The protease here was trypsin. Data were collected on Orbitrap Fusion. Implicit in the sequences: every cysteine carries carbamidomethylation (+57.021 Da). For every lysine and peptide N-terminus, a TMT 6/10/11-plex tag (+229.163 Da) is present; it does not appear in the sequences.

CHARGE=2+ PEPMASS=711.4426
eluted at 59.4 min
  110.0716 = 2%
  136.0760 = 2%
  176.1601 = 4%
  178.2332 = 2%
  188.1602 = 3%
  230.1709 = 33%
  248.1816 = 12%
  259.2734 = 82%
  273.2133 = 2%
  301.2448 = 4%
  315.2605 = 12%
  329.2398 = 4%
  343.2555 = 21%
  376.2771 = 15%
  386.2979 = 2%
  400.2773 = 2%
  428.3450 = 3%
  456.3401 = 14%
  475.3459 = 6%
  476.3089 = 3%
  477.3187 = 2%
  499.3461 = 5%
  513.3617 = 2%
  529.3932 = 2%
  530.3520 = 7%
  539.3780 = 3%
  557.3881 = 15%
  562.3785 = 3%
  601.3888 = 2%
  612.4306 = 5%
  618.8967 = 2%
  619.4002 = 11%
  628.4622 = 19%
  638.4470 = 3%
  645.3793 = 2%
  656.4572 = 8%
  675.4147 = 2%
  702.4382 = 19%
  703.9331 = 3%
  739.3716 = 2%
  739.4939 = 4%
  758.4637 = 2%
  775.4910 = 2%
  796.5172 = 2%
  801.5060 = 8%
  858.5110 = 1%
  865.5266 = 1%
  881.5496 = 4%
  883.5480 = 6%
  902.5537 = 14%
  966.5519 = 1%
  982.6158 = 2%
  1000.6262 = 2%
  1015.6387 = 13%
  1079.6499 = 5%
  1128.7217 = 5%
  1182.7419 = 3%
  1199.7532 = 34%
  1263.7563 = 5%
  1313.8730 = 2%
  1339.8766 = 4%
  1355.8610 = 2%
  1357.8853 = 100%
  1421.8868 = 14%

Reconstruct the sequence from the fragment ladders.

The neutral mass is 1420.871 Da for the 2+ precursor at m/z 711.4426.

Starting from water plus a proton (19.018), the y series reads from the C-terminus:
y1 376.2771: +357.2593 = K(+229.16)
y2 475.3459: +99.0688 = V
y3 562.3785: +87.0326 = S
y4 619.4002: +57.0217 = G
y? 966.5519: +347.1517 = an unresolved gap
Subtract the last y ion from the whole peptide (MH+): 455.33 = a gap consistent with L/I + L/I, after taking off the terminal +229.16

b fragments, read from the N-terminus, starting with one proton (1.007):
b1 343.2555: +342.2482 = L/I with the terminal +229.16
b2 456.3401: +113.0846 = L/I
b3 557.3881: +101.0480 = T
b4 656.4572: +99.0691 = V

Across the two ladders, b 656.4572 to the complement of y 619.4002: 147.03 = M(+15.99)

The sequence assigned to this spectrum is LLTVM(+15.99)GSVK, and its computed mass is 1420.873 Da. The steps do not tell L from I, so the letters chosen there are not shown by the ladders.

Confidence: confident, 99%
Assignments: 230.17: whole tag, 315.26: a1, 343.26: b1, 376.28: y1, 428.35: a2, 456.34: b2, 475.35: y2, 529.39: a3, 539.38: b3-18, 557.39: b3, 562.38: y3, 601.39: y4-18, 619.40: y4, 628.46: a4, 638.45: b4-18, 656.46: b4, 702.44: precursor-18^2+, 739.49: b5-64, 796.52: b6-64, 801.51: y6-64, 883.55: b7-64, 902.55: y7-64, 966.55: y7, 982.62: b8-64, 1015.64: y8-64, 1421.89: precursor